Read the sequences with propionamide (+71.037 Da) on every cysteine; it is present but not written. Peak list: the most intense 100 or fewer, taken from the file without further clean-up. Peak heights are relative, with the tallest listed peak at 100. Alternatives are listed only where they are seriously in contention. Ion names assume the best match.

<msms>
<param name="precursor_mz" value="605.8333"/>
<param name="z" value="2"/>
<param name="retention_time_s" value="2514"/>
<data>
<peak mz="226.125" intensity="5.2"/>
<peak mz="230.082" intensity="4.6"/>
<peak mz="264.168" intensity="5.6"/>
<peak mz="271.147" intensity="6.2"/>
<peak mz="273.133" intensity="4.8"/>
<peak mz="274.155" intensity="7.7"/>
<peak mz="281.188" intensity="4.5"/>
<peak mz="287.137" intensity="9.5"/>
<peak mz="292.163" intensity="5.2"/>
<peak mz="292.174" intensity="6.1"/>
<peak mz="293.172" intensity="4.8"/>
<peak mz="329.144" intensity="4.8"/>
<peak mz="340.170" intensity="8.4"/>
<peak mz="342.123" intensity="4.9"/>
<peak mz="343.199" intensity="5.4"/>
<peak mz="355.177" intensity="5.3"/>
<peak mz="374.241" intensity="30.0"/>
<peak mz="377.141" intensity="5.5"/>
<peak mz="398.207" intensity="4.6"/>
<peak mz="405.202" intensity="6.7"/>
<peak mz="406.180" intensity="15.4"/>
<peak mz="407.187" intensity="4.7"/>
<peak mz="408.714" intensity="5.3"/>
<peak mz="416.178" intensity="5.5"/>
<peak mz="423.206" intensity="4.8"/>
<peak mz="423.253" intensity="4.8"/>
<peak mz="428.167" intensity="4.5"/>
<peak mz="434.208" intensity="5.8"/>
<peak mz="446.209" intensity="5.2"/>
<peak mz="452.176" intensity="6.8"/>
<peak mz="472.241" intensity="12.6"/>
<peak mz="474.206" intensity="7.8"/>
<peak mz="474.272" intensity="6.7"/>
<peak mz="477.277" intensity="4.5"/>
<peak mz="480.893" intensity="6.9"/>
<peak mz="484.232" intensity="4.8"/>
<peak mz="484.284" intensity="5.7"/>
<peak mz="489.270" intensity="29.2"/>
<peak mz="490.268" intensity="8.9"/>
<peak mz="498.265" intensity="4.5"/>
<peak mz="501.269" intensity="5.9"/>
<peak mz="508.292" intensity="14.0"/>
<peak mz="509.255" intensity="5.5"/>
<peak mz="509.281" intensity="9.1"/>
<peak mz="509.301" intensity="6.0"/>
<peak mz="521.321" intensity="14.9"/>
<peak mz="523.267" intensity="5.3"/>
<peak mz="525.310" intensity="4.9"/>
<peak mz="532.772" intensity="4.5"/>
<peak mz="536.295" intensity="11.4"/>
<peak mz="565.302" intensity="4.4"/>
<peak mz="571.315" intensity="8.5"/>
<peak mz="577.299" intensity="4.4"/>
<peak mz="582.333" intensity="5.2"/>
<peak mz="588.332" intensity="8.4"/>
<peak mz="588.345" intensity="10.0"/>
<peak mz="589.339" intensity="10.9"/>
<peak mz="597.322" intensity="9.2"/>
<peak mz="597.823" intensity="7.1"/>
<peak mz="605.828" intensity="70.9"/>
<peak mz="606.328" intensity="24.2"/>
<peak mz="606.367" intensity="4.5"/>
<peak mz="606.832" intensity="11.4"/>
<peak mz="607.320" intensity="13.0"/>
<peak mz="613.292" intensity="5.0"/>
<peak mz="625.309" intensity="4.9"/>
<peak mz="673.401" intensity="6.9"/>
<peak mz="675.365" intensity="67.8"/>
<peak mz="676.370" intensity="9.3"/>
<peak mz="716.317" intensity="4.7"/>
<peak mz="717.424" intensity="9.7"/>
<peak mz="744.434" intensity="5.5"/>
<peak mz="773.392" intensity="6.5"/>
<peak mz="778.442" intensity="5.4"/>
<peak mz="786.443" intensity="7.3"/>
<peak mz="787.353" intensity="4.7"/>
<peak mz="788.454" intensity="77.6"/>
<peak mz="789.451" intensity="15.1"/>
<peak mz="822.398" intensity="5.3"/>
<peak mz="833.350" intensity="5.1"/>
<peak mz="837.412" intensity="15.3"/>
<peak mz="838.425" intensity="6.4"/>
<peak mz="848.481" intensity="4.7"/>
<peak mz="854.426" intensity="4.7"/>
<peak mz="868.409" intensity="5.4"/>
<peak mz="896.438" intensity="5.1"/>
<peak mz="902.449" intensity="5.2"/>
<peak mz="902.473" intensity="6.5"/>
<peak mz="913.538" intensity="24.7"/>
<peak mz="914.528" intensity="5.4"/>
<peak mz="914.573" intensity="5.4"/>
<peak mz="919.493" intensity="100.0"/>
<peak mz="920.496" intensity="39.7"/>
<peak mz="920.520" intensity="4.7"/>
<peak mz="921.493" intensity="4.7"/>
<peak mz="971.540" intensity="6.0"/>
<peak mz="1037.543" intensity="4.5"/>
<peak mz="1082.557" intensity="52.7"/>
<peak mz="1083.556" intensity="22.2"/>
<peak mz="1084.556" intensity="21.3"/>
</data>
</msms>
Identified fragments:
- y3 +NLK, 374.241
- y4 +D, 489.270
- y5 +V, 588.332
- y6 +S, 675.365
- y7 +L, 788.454
- y8 +M, 919.493
- y9 +Y, 1082.557
- b2 +KY, 292.163
- b3 +M, 423.206
- b4 +L, 536.295
- b7 +SVD, 837.412
- b9(2+) +NL, 532.772
- y4-NH3, 472.241
- y5-NH3, 571.315
- y8-NH3, 902.473
- b2-H2O, 274.155
- b3-H2O, 405.202
- b3-NH3, 406.180
- a2, 264.168
- a4, 508.292
- parent-NH3(2+), 597.322
- parent(2+), 605.828
- internal VDN, 329.144
- internal SVDN, 416.178
- b3-NH3 13C, 407.187
- a4 13C, 509.301
- parent-NH3(2+) 13C, 597.823
- parent(2+) 13C, 606.328
- parent(2+) 13C2, 606.832
- y6 13C, 676.370
- y7 13C, 789.451
- y8 13C, 920.496
- y8 13C2, 921.493
- y9 13C, 1083.556
- y9 13C2, 1084.556
Leading candidate: KYMLSVDNLK
Conf.: 99%
PTMs: none | Formula: C54H91N13O16S | Calculated mass: 1209.6427 Da | Precursor error: +7.7 ppm | Explained intensity: 64% | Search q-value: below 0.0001 | Protein match: Dynamin-1 (DNM1, Q05193) | Organism: Homo sapiens | Measured neutral mass: 1209.652 Da | Order not shown by the fragments: N8-L9

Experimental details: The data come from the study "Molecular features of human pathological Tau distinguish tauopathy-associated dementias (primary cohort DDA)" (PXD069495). The material is from Homo sapiens. Sample conditions: material: cerebral cortex; clinical group: Alzheimer disease; extract: sarkosyl-insoluble fraction. The digesting enzyme was trypsin. What were the spectra measured on? timsTOF Pro.